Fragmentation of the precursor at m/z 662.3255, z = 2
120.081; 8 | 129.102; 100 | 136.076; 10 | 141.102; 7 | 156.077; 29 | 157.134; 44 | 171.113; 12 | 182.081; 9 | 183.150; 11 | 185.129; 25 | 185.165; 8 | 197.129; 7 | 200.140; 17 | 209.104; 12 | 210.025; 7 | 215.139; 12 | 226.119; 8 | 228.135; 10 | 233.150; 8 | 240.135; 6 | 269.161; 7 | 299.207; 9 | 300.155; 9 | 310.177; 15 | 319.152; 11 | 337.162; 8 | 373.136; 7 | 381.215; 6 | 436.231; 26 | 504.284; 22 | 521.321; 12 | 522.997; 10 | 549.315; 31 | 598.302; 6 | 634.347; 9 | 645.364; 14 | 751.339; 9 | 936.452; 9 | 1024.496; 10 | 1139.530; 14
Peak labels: y1 182.08, y2 310.18, y3 381.22, y9 1024.50, y10 1139.53, b2 185.13, b3 300.16, a2 157.13, QDE internal 373.14, immonium Y 136.08
Best match: ALDSAQDELAKY
Est. probability: 0.90
Modified residues: none; Elemental formula: C57H90N14O22; Precursor error: +0.8 ppm; Share of listed intensity explained: 25%; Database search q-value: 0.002; Organism: Caenorhabditis elegans; Precursor neutral mass: 1322.636 Da; Termini: one end was not made by the enzyme; Stretches of unproven order: A1-L2, S4-L9

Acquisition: The sample was prepared from Caenorhabditis elegans. The study asks whether the disordered C-terminal domain of the synaptonemal complex protein SYP-4 carries phosphorylation sites that regulate meiotic crossovers in C. elegans. HA-tagged SYP-4 was immunoprecipitated from meiotic nuclei of synchronised young adults (three biological replicates; two trypsin-digested, one chymotrypsin-digested) and analysed for phosphosites. There are no treatment or genotype comparisons. enzyme=chymotrypsin.